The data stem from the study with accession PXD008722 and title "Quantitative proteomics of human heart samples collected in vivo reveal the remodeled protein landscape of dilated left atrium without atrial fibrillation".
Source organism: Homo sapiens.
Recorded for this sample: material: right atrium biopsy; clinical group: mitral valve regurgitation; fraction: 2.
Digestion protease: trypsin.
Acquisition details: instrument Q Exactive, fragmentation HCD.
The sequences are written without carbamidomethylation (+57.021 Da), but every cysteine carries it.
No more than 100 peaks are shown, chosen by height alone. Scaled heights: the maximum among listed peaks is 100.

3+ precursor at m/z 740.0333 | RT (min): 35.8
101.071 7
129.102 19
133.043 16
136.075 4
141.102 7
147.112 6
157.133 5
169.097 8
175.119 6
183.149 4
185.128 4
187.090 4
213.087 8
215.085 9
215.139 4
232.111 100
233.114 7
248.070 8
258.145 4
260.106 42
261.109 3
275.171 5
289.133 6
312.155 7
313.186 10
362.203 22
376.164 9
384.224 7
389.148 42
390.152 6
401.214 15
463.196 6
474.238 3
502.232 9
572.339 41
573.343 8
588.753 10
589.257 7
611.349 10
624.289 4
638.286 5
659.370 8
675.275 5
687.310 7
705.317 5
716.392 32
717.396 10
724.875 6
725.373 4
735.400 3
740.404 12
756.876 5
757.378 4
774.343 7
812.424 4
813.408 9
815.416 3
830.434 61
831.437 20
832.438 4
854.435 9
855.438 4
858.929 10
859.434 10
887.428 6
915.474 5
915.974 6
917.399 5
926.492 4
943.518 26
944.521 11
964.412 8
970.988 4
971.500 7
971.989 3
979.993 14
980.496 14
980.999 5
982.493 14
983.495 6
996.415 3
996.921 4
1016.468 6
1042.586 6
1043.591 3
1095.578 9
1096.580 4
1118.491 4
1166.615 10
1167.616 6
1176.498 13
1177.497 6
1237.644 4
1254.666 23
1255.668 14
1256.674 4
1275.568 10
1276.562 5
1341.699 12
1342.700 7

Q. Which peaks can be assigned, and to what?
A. 147.112 is y1 +K; 275.171 is y2 +Q; 362.203 is y3 +S; 572.339 is y5 +PI; 659.370 is y6 +S; 716.392 is y7 +G; 830.434 is y8 +N; 943.518 is y9 +I; 1042.586 is y10 +V; 1254.666 is y12 +PD; 1341.699 is y13 +S; 735.400 is y14++ +K; 815.416 is y15++ +C; 858.929 is y16++ +S; 915.474 is y17++ +I; 979.993 is y18++ +E; 260.106 is b2 +CV; 389.148 is b3 +E; 502.232 is b4 +I; 964.412 is b8; 1176.498 is b10 +PD; 588.753 is b10++; 1275.568 is b11 +V; 638.286 is b11++; 129.102 is y1-H2O; 258.145 is y2-NH3; 812.424 is y8-H2O; 813.408 is y8-NH3; 926.492 is y9-NH3; 1237.644 is y12-NH3; 970.988 is y18-H2O++; 133.043 is a1; 232.111 is a2; 474.238 is a4; 213.087 is int. PD; 248.070 is int. SC; 289.133 is int. CK; 312.155 is int. PDV; 313.186 is int. KSP; 376.164 is int. SCK; 384.224 is int. VING; 463.196 is int. SCKS; 101.071 is imm(Q); 233.114 is a2 isotope; 261.109 is b2 isotope; 390.152 is b3 isotope; 573.343 is y5 isotope; 589.257 is b10++ isotope; 717.396 is y7 isotope; 831.437 is y8 isotope; 832.438 is y8 2nd isotope; 859.434 is y16++ isotope; 915.974 is y17++ isotope; 944.521 is y9 isotope; 980.496 is y18++ isotope; 980.999 is y18++ 2nd isotope; 1043.591 is y10 isotope; 1177.497 is b10 isotope; 1255.668 is y12 isotope; 1256.674 is y12 2nd isotope; 1276.562 is b11 isotope; 1342.700 is y13 isotope

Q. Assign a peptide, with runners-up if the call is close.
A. CVEISCKSPDVINGSPISQK
Reliability: high, 99%

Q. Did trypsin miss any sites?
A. The count is 1, after K7.

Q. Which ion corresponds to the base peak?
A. m/z 232.111 is due to a2, that is, the first 2 residues (CV), charge 1+, minus CO.

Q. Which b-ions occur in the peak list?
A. b2, b3, b4, b8, b10 and b11.

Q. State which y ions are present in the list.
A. y1, y2, y3, y5, y6, y7, y8, y9, y10, y12, y13, y14, y15, y16, y17 and y18.